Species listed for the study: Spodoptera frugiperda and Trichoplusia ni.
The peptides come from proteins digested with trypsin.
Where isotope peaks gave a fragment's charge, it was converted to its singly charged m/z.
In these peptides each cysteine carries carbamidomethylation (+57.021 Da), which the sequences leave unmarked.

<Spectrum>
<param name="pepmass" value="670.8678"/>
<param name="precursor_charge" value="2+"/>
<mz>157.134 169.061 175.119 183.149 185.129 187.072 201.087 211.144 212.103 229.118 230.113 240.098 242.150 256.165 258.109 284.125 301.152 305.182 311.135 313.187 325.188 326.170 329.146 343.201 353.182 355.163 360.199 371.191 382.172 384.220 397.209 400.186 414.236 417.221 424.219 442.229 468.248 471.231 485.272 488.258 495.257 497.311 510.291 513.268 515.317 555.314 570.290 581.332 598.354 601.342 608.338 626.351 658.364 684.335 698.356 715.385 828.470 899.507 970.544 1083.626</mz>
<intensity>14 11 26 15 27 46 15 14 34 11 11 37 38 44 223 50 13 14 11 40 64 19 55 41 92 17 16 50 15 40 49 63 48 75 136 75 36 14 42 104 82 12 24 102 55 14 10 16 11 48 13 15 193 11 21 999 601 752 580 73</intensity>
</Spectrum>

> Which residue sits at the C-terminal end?
That is arginine (R).

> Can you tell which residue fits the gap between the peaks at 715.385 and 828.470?
Here the gap is 113.085, a match for leucine or isoleucine (L/I) with its residue mass of 113.084.

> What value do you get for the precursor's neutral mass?
1339.721 Da, obtained as 2 × (m/z − 1.00728).

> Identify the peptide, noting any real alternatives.
EGALAALGGLAGGGAR [firm]

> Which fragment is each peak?
715.385 = y9, 899.507 = y11, 828.470 = y10, 970.544 = y12, 258.109 = b3, 658.364 = y8, 424.219 = b5-18, 488.258 = y6, 513.268 = b6, 353.182 = b4-18, 495.257 = b6-18, 417.221 = y5, 442.229 = b5, 1083.626 = y13, 371.191 = b4, 601.342 = y7, 414.236 = a5, 187.072 = b2, 256.165 = int. ALA, 485.272 = a6, 343.201 = a4, 313.187 = int. GALA, 242.150 = int. GAL, 240.098 = b3-18, 185.129 = int. AL, 175.119 = y1, 698.356 = y9-17, 360.199 = y4, 626.351 = b7, 157.134 = int. AL-28, 471.231 = y6-17, 608.338 = b7-18, 598.354 = a7, 230.113 = a3, 169.061 = b2-18

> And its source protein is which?
Pyridoxal-dependent decarboxylase domain-containing protein 1 (LOC113494790, A0A7E5VL92, Trichoplusia ni), residues 349 to 364.

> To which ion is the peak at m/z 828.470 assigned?
Ion: y10. m/z: 828.470. Corresponds to the last 10 residues (LGGLAGGGAR), charge 1+.